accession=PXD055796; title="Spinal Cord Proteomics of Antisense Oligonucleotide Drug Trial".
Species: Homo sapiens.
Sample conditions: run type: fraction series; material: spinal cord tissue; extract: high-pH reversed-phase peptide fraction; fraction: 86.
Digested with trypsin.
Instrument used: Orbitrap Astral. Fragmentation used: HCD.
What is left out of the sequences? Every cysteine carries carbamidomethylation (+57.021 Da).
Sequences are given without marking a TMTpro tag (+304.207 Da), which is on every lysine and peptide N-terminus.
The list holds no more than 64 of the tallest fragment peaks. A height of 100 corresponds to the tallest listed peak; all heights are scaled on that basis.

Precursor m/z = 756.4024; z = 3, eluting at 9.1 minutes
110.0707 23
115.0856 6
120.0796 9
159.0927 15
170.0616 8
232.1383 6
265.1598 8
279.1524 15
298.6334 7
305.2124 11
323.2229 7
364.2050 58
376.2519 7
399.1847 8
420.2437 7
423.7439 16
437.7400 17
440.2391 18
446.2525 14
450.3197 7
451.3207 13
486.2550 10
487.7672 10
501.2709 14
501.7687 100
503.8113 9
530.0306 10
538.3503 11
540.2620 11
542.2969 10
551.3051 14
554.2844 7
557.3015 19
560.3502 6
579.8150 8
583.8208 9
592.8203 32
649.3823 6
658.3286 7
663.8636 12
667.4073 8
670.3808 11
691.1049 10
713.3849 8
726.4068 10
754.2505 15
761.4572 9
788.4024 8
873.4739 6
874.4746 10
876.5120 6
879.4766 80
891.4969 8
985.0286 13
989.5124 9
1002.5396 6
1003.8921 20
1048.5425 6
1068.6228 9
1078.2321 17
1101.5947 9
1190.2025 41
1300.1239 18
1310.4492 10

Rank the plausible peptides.
DHLGFQVTWPDESK [99%]

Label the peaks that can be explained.
110.0707 imm. H; 120.0796 imm. F; 159.0927 imm. W; 279.1524 b2++; 305.2124 tag ion; 364.2050 b4++; 420.2437 b1; 437.7400 b5++; 440.2391 y5++; 451.3207 y1; 501.7687 b6++; 538.3503 y2; 542.2969 b7-H2O++; 551.3051 b7++; 557.3015 b2; 592.8203 b8-H2O++; 649.3823 y3-H2O; 667.4073 y3; 670.3808 b3; 874.4746 b5; 879.4766 y5; 1002.5396 b6; 1048.5425 y6-NH3; 1101.5947 b7

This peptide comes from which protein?
Carboxypeptidase N subunit 2 (CPN2, P22792), residues 450 to 463.